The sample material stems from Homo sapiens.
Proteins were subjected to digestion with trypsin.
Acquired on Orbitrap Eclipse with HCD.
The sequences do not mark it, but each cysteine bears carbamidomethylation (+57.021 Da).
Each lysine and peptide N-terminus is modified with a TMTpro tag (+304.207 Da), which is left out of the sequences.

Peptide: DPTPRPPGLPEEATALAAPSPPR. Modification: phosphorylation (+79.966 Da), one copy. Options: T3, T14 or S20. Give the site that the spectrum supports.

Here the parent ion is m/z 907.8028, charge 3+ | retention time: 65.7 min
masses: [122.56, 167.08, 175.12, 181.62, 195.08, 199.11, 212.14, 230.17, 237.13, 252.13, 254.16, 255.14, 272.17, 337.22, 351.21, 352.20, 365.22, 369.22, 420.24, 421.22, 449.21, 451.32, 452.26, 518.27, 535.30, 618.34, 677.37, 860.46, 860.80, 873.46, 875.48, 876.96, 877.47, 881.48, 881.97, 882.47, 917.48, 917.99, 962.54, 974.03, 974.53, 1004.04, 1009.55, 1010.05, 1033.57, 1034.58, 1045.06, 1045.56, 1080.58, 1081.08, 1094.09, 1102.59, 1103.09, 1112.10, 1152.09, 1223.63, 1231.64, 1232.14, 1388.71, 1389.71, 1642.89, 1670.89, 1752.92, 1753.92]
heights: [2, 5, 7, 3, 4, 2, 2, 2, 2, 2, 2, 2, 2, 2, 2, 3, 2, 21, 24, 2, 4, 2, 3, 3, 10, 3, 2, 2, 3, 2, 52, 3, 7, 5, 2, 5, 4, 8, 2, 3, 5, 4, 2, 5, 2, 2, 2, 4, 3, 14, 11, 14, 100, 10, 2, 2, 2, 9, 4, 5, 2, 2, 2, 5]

Putting the modification on S20 matches b14++ at 881.97, b15++ at 917.48 and b16++ at 974.03; putting it on T14 does not. Modification at S20 explains b3 at 618.34, b15++ at 917.48 and b16++ at 974.03; modification at T3 does not. The site is S20, and the peptide is written DPTPRPPGLPEEATALAAPS[Phospho]PPR.

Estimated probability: 99%
Peak assignments:
175.12	y1
272.17	y2
369.22	y3
420.24	b1
618.34	b3
881.97	b14++
917.48	b15++
974.03	b16++
1009.55	b17++
1045.06	b18++
254.16	y2-H2O
255.14	y2-NH3
351.21	y3-H2O
352.20	y3-NH3
535.30	y5-H3PO4
677.37	y7-H3PO4
962.54	y10-H3PO4
1033.57	y11-H3PO4
1388.71	y14-H3PO4
1752.92	y18-H3PO4
876.96	y18-H3PO4++
1102.59	y22-H3PO4++
252.13	internal PPG
365.22	internal PPGL
452.26	internal PTPR
882.47	b14++ M+1
974.53	b16++ M+1
1034.58	y11-H3PO4 M+1
1389.71	y14-H3PO4 M+1